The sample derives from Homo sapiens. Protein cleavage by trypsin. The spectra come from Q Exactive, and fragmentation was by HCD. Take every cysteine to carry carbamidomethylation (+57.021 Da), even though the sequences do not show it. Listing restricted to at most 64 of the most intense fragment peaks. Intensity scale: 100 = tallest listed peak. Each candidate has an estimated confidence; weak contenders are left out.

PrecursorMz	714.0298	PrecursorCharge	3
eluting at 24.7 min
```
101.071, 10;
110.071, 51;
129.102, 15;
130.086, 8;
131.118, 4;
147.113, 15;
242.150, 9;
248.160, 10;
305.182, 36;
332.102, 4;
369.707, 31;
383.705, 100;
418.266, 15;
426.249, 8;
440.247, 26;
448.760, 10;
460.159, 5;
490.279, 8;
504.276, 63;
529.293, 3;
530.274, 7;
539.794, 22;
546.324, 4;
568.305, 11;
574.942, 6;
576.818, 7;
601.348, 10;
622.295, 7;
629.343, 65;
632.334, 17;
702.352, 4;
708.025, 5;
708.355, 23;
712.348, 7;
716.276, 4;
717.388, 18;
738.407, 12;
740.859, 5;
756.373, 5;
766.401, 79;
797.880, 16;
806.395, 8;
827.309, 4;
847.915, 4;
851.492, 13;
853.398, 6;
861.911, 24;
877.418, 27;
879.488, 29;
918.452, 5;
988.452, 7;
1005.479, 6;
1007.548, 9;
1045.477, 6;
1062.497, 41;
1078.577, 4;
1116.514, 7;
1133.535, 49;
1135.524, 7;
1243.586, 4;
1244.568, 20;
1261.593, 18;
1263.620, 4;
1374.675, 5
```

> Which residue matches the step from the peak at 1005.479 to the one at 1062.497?
Measured gap 57.018 versus residue mass 57.021: a match to glycine (G).

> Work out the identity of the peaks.
147.113 [y1+], 248.160 [y2+], 305.182 [y3+], 418.266 [y4+], 546.324 [y5+], 717.388 [y7+], 877.418 [y8+], 1005.479 [y9+], 1062.497 [y10+], 1133.535 [y11+], 1261.593 [y12+], 1374.675 [y13+], 756.373 [y14++], 530.274 [b4+], 629.343 [b5+], 766.401 [b6+], 383.705 [b6++], 879.488 [b7+], 440.247 [b7++], 1007.548 [b8+], 504.276 [b8++], 1078.577 [b9+], 539.794 [b9++], 568.305 [b10++], 632.334 [b11++], 712.348 [b12++], 740.859 [b13++], 797.880 [b14++], 861.911 [b15++], 918.452 [b16++], 129.102 [y1-H2O+], 130.086 [y1-NH3+], 529.293 [y5-NH3+], 988.452 [y9-NH3+], 1045.477 [y10-NH3+], 1116.514 [y11-NH3+], 1243.586 [y12-H2O+], 1244.568 [y12-NH3+], 622.295 [y12-H2O++], 853.398 [b15-NH3++], 601.348 [a5+], 738.407 [a6+], 851.492 [a7+], 708.025 [precursor-H2O+++], 708.355 [precursor-NH3+++], 242.150 [internal IQ], 332.102 [internal CGN], 460.159 [internal QCGN], 101.071 [immonium Q], 110.071 [immonium H]

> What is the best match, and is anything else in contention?
MREIVHIQAGQCGNQIGTK
Conf.: secure

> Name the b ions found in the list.
b4, b5, b6, b7, b8, b9, b10, b11, b12, b13, b14, b15 and b16.

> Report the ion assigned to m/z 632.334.
The ion observed at m/z 632.334 is b11++. It represents the first 11 residues (MREIVHIQAGQ), charge 2+.

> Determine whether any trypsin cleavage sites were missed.
Uncut after R2; total 1.